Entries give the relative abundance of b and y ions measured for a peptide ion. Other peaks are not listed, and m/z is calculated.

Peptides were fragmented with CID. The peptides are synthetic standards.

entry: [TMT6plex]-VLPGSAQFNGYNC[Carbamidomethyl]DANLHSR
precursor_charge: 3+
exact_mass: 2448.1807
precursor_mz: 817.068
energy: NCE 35
No.        m/z        I          Annotation
1          262.151    13         y2
2          329.239    21         b1
3          349.191    3          y6^2
4          399.210    34         y3
5          406.704    1          y7^2
6          442.323    76         b2
7          486.719    8          y8^2
8          512.294    22         y4
9          539.375    2          b3
10         543.741    10         y9^2
11         596.397    14         b4
12         625.273    12         y10^2
13         626.337    29         y5
14         653.783    34         y11^2
15         683.429    36         b5
16         697.374    51         y6
17         710.805    18         y12^2
18         754.466    48         b6
19         784.339    56         y13^2
20         848.368    7          y14^2
21         882.525    100        b7
22         883.887    37         y15^2
23         927.403    3          y16^2
24         955.914    7          y17^2
25         972.432    42         y8
26         1004.440   27         y18^2
27         1029.593   41         b8
28         1060.982   14         y19^2
29         1086.474   86         y9
30         1094.526   55         b18^2
31         1138.042   28         b19^2
32         1143.636   33         b9
33         1200.657   16         b10
34         1249.538   14         y10
35         1306.559   30         y11
36         1363.721   16         b11
37         1420.602   19         y12
38         1477.764   8          b12
39         1567.671   7          y13
40         1752.821   1          b14

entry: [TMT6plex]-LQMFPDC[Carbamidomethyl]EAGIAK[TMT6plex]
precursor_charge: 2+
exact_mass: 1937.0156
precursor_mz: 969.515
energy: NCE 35
No.        m/z        I          Annotation
1          343.254    12         b1
2          376.276    26         y1
3          447.313    20         y2
4          471.313    38         b2
5          560.397    7          y3
6          595.308    1          y9^2
7          602.353    49         b3
8          617.418    13         y4
9          668.842    1          y10^2
10         688.456    20         y5
11         749.422    76         b4
12         817.498    4          y6
13         846.474    3          b5
14         961.501    2          b6
15         977.529    49         y7
16         1092.556   7          y8
17         1121.532   4          b7
18         1189.608   100        y9
19         1250.575   14         b8
20         1321.612   10         b9
21         1336.677   28         y10
22         1378.633   8          b10
23         1467.717   15         y11
24         1491.717   13         b11
25         1562.754   18         b12
26         1595.776   6          y12

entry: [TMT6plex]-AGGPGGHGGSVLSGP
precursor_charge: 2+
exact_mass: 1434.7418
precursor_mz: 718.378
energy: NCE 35
No.        m/z        I          Annotation
1          260.124    1          y3
2          301.207    1          b1
3          373.208    3          y4
4          382.206    4          b7^2
5          410.717    5          b8^2
6          415.250    3          b3
7          439.228    10         b9^2
8          482.744    30         b10^2
9          511.257    2          y12^2
10         532.278    53         b11^2
11         559.309    2          y6
12         568.278    1          y14^2
13         569.324    2          b5
14         588.820    100        b12^2
15         616.330    2          y7
16         626.346    6          b6
17         632.336    48         b13^2
18         660.847    65         b14^2
19         673.352    7          y8
20         763.405    17         b7
21         810.410    3          y9
22         820.426    4          b8
23         867.432    1          y10
24         877.448    3          b9
25         964.480    3          b10
26         1021.506   2          y12
27         1063.548   12         b11
28         1078.528   1          y13
29         1135.549   2          y14
30         1176.632   3          b12

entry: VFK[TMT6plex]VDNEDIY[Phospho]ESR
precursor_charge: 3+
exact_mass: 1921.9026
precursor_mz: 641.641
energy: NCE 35
No.        m/z        I          Annotation
1          247.144    9          b2
2          262.151    25         y2
3          302.705    14         b3^2
4          352.239    4          b4^2
5          374.157    12         y5^2
6          391.194    13         y3
7          409.752    26         b5^2
8          431.671    13         y6^2
9          466.774    14         b6^2
10         496.192    9          y7^2
11         531.295    53         b7^2
12         553.214    33         y8^2
13         588.809    32         b8^2
14         604.402    55         b3
15         610.727    78         y9^2
16         634.223    100        y4
17         645.351    2          b9^2
18         660.261    11         y10^2
19         703.470    26         b4
20         747.307    43         y5
21         766.865    9          b10^2
22         818.497    28         b5
23         831.387    24         b11^2
24         838.890    26         y11^2
25         862.334    75         y6
26         874.903    6          b12^2
27         912.424    6          y12^2
28         932.540    4          b6
29         991.377    13         y7
30         1061.583   1          b7
31         1105.420   21         y8
32         1176.610   6          b8
33         1220.447   14         y9

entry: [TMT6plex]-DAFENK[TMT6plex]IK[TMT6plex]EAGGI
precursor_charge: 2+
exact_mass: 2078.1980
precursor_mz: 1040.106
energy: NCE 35
No.        m/z        I          Annotation
1          345.197    16         b1
2          416.234    9          b2
3          563.303    10         b3
4          582.327    3          b6^2
5          637.416    4          y8^2
6          638.869    4          b7^2
7          692.345    19         b4
8          694.437    15         y9^2
9          758.959    4          y10^2
10         803.482    58         y6
11         806.388    8          b5
12         817.498    29         b8^2
13         832.493    5          y11^2
14         868.011    100        y12^2
15         882.019    55         b9^2
16         916.567    22         y7
17         917.538    42         b10^2
18         946.048    17         b11^2
19         974.559    18         b12^2
20         1163.646   23         b6
21         1273.824   9          y8
22         1276.730   22         b7
23         1387.867   20         y9
24         1516.910   7          y10
25         1633.988   1          b8
26         1663.978   5          y11
27         1735.015   12         y12
28         1834.068   2          b10

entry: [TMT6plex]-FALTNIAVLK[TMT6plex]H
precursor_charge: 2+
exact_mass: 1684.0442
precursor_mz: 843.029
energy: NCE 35
No.        m/z        I          Annotation
1          377.239    11         b1
2          448.276    17         b2
3          513.335    14         y2
4          561.360    17         b3
5          562.853    4          y8^2
6          626.419    17         y3
7          654.914    1          y10^2
8          662.407    11         b4
9          725.487    12         y4
10         765.495    100        b10^2
11         776.450    23         b5
12         796.524    26         y5
13         889.534    23         b6
14         909.608    8          y6
15         960.572    22         b7
16         1023.651   11         y7
17         1059.640   23         b8
18         1124.699   17         y8
19         1172.724   15         b9
20         1237.783   9          y9
21         1308.820   9          y10
22         1529.982   7          b10

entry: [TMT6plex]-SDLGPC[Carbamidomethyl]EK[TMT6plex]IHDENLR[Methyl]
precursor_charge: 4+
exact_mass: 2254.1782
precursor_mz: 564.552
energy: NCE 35
No.        m/z        I          Annotation
1          189.135    6          y1
2          302.219    3          y2
3          304.163    1          y7^3
4          317.202    2          b1
5          330.669    2          y5^2
6          399.199    46         y6^2
7          416.262    13         y3
8          423.249    23         y8^3
9          432.229    55         b2
10         455.741    9          y7^2
11         466.263    6          y9^3
12         519.607    1          y10^3
13         532.625    35         b10^3
14         545.304    60         y4
15         551.958    47         y11^3
16         570.965    22         y12^3
17         602.335    96         b4
18         608.659    75         y13^3
19         613.982    13         b12^3
20         634.370    12         y8^2
21         647.002    14         y14^3
22         651.996    28         b13^3
23         660.331    83         y5
24         673.363    100        b8^2
25         689.691    16         b14^3
26         699.387    29         b5
27         729.905    97         b9^2
28         778.906    29         y10^2
29         797.390    54         y6
30         798.434    27         b10^2
31         827.433    20         y11^2
32         855.948    10         b11^2
33         859.418    3          b6
34         910.474    10         y7
35         912.485    2          y13^2
36         988.461    7          b7